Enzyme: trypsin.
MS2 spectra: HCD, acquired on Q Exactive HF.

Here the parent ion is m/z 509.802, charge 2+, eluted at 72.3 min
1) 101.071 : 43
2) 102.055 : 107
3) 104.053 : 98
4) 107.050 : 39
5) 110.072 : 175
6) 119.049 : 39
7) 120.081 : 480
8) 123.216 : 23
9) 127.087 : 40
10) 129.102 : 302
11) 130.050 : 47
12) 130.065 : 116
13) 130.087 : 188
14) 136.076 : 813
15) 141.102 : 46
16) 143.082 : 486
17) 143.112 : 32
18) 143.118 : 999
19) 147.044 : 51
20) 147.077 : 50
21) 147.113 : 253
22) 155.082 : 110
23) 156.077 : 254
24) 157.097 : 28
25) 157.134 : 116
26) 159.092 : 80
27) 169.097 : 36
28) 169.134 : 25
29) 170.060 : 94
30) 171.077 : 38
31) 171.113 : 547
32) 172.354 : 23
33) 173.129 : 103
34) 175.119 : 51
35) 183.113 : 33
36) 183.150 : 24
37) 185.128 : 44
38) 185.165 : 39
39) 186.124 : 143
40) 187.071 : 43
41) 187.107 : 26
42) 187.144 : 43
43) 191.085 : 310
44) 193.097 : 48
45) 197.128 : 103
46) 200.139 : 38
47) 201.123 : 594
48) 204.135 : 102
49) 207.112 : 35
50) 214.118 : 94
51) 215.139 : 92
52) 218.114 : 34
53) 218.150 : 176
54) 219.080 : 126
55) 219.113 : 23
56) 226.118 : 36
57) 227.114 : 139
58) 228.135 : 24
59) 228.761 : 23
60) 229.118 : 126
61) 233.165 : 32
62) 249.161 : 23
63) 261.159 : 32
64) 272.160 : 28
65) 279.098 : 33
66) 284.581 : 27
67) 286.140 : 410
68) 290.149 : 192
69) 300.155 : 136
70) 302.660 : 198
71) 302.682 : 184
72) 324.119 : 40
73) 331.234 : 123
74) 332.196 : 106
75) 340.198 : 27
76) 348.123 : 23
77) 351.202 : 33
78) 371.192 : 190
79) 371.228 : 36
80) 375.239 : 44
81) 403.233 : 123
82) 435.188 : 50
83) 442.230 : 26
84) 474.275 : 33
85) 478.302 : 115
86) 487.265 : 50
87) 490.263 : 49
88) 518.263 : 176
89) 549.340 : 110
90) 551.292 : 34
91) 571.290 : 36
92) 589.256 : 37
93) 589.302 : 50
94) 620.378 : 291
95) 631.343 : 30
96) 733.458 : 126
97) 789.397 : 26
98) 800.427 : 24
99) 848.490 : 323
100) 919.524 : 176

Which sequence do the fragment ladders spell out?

Neutral mass 1017.589 Da (precursor m/z 509.802, 2+).

y series, C-terminal end first, starting from the mass of water plus a proton (19.018):
y1 147.113: +128.095 = K
y2 218.150: +71.037 = A
y3 331.234: +113.084 = L/I
y4 478.302: +147.068 = F
y5 549.340: +71.038 = A
y6 620.378: +71.038 = A
y7 733.458: +113.080 = L/I
y8 848.490: +115.032 = D
y9 919.524: +71.034 = A
Step from the last y ion to MH+: 99.07 = V

b-ion ladder, read starting at the N-terminus, from a single proton (1.007):
b2 171.113: +170.106 = a gap that may be A + V, or G + L/I (this step gives no order)
b3 286.140: +115.027 = D

Peptide matched to the spectrum: VADIAAFIAK, computed mass 1017.586 Da. Caveat: nothing in these steps tells L from I.

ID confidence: 0.99
Peak identities:
- 120.08: imm. F
- 129.10: y1-H2O+
- 130.09: y1-NH3+
- 143.08: AA internal
- 143.12: a2+
- 147.11: y1+
- 157.13: IA-CO internal
- 171.11: b2+
- 185.13: IA internal
- 187.07: AD internal
- 200.14: y2-H2O+
- 201.12: y2-NH3+
- 218.15: y2+
- 219.11: AF internal
- 229.12: DI internal
- 233.17: FI-CO internal
- 261.16: FI internal
- 286.14: b3+
- 290.15: AAF internal
- 300.16: ADI internal
- 331.23: y3+
- 332.20: AFI internal
- 371.19: ADIA internal
- 403.23: IAAF internal
- 478.30: y4+
- 549.34: y5+
- 620.38: y6+
- 733.46: y7+
- 848.49: y8+
- 919.52: y9+